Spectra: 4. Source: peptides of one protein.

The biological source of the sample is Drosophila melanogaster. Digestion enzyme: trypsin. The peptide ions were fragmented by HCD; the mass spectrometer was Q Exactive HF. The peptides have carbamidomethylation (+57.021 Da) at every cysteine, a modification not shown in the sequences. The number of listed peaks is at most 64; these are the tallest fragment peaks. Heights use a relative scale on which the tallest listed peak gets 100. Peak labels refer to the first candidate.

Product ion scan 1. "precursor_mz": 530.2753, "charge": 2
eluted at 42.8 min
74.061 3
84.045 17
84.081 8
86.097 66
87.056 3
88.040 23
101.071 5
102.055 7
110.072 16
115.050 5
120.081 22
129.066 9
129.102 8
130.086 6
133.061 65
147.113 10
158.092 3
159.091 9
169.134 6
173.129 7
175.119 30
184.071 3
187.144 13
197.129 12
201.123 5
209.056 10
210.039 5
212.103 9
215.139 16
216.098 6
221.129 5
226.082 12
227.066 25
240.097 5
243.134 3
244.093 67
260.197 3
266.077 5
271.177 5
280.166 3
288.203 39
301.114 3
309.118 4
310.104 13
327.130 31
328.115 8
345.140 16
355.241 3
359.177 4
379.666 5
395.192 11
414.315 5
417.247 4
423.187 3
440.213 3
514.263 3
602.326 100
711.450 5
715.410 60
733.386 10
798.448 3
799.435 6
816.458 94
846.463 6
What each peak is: y1 = 175.119, y2 = 288.203, y3 = 417.247, y5 = 602.326, y6 = 715.410, y7 = 816.458, b2 = 244.093, b3 = 345.140, y1-NH3 = 158.092, y2-NH3 = 271.177, y4-NH3 = 514.263, y7-H2O = 798.448, y7-NH3 = 799.435, b2-H2O = 226.082, b2-NH3 = 227.066, b3-H2O = 327.130, b3-NH3 = 328.115, b4-H2O = 440.213, a1 = 88.040, a2 = 216.098, internal TL-CO = 187.144, internal TL-H2O = 197.129, internal TL = 215.139, internal EL = 243.134, immonium T = 74.061, immonium E-H2O = 84.045, immonium L/I = 86.097, immonium N = 87.056, immonium Q = 101.071, immonium E = 102.055
Top candidate: DQTLANELR
Confidence: 99%

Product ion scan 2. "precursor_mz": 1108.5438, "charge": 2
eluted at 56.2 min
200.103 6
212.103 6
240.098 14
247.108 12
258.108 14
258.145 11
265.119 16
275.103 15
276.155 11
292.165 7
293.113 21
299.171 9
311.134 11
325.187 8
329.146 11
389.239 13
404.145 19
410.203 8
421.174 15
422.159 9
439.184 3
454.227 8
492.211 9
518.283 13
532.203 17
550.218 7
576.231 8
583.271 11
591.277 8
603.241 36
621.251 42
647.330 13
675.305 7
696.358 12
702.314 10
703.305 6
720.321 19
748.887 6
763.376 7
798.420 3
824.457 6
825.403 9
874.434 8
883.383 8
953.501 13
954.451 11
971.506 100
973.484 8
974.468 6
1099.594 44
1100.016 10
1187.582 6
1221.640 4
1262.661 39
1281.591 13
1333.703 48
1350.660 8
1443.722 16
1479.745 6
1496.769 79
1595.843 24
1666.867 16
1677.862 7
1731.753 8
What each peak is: y2 = 276.155, y3 = 389.239, y4 = 518.283, y5 = 647.330, y8 = 971.506, y9 = 1099.594, y10 = 1262.661, y11 = 1333.703, y12 = 1496.769, y12²⁺ = 748.887, y13 = 1595.843, y13²⁺ = 798.420, y14 = 1666.867, b2 = 293.113, b3 = 422.159, b4 = 550.218, b5 = 621.251, b6 = 720.321, b7 = 883.383, y2-H2O = 258.145, y8-H2O = 953.501, y12-NH3 = 1479.745, b2-H2O = 275.103, b3-H2O = 404.145, b4-H2O = 532.203, b5-H2O = 603.241, b6-H2O = 702.314, a2 = 265.119, p-NH3²⁺ = 1100.016, internal QA = 200.103, internal PN = 212.103, internal EQ-H2O = 240.098, internal EQ = 258.108, internal YK = 292.165, internal QAV = 299.171, internal EQA-H2O = 311.134, internal PNI = 325.187, internal EQA = 329.146, internal YEQ = 421.174, internal PNIE = 454.227, internal YEQA = 492.211, internal PNIEE = 583.271, internal PNIEEL = 696.358
Top candidate: EYEQAVYAYKPNIEELEK
Confidence: 99%

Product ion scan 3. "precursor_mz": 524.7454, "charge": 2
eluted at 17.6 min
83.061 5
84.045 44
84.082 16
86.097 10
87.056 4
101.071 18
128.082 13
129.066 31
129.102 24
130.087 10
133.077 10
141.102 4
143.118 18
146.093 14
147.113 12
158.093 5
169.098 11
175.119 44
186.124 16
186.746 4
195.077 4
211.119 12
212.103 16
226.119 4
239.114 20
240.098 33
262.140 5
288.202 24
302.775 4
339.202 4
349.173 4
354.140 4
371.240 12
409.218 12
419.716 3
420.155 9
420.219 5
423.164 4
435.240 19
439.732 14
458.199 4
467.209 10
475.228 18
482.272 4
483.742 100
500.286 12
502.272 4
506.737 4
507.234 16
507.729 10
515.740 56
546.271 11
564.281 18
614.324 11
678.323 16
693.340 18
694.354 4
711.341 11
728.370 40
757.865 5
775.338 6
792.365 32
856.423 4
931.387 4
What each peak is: y1 = 175.119, y2 = 288.202, y3 = 435.240, y4 = 564.281, y5 = 678.323, y6 = 792.365, y1-NH3 = 158.093, y3-CH4SO = 371.240, y4-CH4SO = 500.286, y4-H2O = 546.271, y5-CH4SO = 614.324, y6-CH4SO = 728.370, y6-NH3 = 775.338, y7-CH4SO = 856.423, b2-H2O = 239.114, b2-NH3 = 240.098, b3-NH3 = 354.140, a1 = 101.071, p-H2O²⁺ = 515.740, immonium E-H2O = 84.045, immonium L/I = 86.097, immonium N = 87.056
Top candidate: QQNNEM[Oxidation]LR
Confidence: 99%

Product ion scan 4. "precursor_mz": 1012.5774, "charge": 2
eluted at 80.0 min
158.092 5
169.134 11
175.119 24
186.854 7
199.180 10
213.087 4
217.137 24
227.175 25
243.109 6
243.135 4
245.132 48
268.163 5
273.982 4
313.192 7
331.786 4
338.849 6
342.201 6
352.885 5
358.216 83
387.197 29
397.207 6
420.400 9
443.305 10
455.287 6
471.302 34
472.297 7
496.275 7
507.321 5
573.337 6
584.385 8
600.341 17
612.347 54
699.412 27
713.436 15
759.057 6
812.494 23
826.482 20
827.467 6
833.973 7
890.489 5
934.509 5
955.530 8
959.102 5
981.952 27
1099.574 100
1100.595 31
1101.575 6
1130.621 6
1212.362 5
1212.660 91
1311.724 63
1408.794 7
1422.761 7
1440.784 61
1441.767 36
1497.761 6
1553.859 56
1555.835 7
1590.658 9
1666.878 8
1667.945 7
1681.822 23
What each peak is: y1 = 175.119, y3 = 387.197, y5 = 612.347, y7 = 826.482, y8 = 955.530, y10 = 1099.574, y11 = 1212.660, y12 = 1311.724, y13 = 1440.784, y14 = 1553.859, y15²⁺ = 833.973, b2 = 245.132, b3 = 358.216, b4 = 471.302, b5 = 584.385, b6 = 713.436, b7 = 812.494, y1-NH3 = 158.092, y13-H2O = 1422.761, a2 = 217.137, a4 = 443.305, internal LL-CO = 199.180, internal PD = 213.087, internal LL = 227.175, internal LE = 243.135, internal LEV = 342.201, internal LLEV = 455.287
Top candidate: LMLLLEVISGETLPKPDR
Confidence: 99%

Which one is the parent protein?
Alpha-actinin, sarcomeric (Actn, P18091).

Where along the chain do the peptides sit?
LMLLLEVISGETLPKPDR (68-85), DQTLANELR (647-655), QQNNEMLR (657-664), EYEQAVYAYKPNIEELEK (705-722).

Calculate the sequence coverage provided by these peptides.
The coverage comes to 53 of 924 residues, or 6%.